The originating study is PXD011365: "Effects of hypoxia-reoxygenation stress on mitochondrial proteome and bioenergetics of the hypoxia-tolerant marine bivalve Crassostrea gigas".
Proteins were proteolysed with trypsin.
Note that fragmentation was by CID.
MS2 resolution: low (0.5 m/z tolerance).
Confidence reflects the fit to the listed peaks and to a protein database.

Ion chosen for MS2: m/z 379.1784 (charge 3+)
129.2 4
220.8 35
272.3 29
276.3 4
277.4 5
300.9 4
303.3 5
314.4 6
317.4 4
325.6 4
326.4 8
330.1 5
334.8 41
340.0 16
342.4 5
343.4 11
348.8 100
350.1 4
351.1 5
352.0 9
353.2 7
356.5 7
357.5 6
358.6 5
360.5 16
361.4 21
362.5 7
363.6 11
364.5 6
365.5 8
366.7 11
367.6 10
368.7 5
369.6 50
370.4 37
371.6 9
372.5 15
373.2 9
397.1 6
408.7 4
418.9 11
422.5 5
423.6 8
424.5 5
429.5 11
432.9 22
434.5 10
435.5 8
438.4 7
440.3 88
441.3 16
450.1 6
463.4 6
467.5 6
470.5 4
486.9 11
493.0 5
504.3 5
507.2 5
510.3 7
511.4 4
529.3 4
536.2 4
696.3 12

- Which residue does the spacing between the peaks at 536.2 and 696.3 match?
  Peak-to-peak difference 160.1; matches cysteine (C) with carbamidomethylation, residue mass 160.0.

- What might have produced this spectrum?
  YKDEC(cam)PAPR - secure

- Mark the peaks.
  272.3,y2
343.4,y3
440.3,y4
220.8,y4(2+)
300.9,y5(2+)
486.9,y8(2+)
536.2,b4
696.3,b5
348.8,b5(2+)
432.9,b7(2+)
340.0,b5-H2O(2+)
373.2,parent-H2O(3+)
441.3,y4 13C

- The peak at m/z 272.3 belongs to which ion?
  The ion observed at m/z 272.3 is y2. It represents the last 2 residues (PR), charge 1+.

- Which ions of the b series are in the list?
  b4, b5 and b7.

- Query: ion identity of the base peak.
  mz=348.8; ion=b5(2+); description=the first 5 residues (YKDEC), charge 2+